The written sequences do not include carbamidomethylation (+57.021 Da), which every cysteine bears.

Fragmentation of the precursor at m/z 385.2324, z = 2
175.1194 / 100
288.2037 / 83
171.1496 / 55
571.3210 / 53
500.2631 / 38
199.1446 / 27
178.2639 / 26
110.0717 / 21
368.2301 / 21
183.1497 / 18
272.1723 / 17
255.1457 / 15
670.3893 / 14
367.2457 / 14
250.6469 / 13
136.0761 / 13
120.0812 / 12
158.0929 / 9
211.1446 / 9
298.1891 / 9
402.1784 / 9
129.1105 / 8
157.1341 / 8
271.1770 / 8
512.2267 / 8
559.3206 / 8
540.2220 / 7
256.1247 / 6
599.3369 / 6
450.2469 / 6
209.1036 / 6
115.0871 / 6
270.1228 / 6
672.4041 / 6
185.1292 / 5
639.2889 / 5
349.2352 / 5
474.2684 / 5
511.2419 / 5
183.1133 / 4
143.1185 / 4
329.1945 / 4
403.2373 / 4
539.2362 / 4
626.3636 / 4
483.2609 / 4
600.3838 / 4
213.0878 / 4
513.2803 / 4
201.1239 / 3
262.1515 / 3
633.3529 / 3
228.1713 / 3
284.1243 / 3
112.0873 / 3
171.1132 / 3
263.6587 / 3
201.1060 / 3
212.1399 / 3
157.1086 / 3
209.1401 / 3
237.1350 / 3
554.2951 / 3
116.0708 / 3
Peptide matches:
- VVAPDLR | 99%
Mods: none | Formula: C34H60N10O10 | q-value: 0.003 | From protein: Nitrate reductase protein (RHE_CH03110, Q2K5L0) | Residues: 19-25 | Species: Rhizobium etli | Measured neutral mass: 768.450 Da | Order taken from the database: P4-D5
Labelled peaks:
112.0873  R-17 immonium
143.1185  internal-VA-28
157.1086  y_1-18
158.0929  y_1-17
171.1132  internal-VA
171.1496  a_2
175.1194  y_1
199.1446  b_2
213.0878  internal-PD
250.6469  y_4^2
271.1770  y_2-17
284.1243  internal-APD
288.2037  y_2
483.2609  y_4-17
554.2951  y_5-17
571.3210  y_5
670.3893  y_6

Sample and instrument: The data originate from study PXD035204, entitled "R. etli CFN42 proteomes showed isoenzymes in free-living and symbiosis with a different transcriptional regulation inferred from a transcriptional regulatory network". The biological material was derived from Rhizobium etli CFN 42. Recorded for this sample: strain: CFN42; material: free-living cells; setting: free-living culture; time: 6 h growth; medium: minimal medium with ammonium chloride and succinate. For digestion, trypsin was used. Which instrument and fragmentation? LTQ and HCD.